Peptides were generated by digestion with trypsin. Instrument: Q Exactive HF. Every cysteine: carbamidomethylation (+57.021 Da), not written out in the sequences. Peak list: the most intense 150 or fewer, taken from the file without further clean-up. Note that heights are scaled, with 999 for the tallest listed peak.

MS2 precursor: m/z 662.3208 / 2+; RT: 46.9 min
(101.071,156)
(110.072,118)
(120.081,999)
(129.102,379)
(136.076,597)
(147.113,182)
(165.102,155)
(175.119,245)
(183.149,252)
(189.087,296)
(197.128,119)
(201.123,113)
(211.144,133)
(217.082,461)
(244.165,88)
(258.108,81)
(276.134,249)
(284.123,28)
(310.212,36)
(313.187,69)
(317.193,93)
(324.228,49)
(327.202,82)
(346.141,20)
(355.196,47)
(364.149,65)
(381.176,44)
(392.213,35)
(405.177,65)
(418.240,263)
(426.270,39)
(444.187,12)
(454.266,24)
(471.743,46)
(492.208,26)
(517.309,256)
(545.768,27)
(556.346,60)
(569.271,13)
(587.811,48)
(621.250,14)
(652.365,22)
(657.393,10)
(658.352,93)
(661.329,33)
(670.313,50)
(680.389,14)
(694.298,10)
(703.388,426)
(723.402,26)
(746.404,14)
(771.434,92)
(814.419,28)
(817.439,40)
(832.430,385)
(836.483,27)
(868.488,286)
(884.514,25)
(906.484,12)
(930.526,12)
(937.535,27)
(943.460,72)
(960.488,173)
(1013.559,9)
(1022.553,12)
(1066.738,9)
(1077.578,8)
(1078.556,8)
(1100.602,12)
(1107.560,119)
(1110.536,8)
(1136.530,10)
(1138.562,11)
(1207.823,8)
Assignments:
- immonium Q, 101.071
- immonium F, 120.081
- y1, 175.119
- a2, 189.087
- internal VT, 201.123
- b2, 217.082
- internal QE, 258.108
- internal FQ, 276.134
- y3, 317.193
- b3-18, 346.141
- b3, 364.149
- internal EFQ, 405.177
- y4, 418.240
- internal QEW, 444.187
- y8-18^2, 471.743
- b4, 492.208
- y5, 517.309
- y9-17^2, 545.768
- b5, 621.250
- y6, 703.388
- y7-18, 814.419
- y7, 832.430
- y8-17, 943.460
- y8, 960.488
- y9, 1107.560
Top hit: SEFQEWVTAAR 0.99
Modifications: none | Formula: C59H86N16O19 | Theoretical neutral mass: 1322.6255 Da | Precursor error: +1.2 ppm | Explained intensity: 57% | Cleavages seen: 8 of 10 | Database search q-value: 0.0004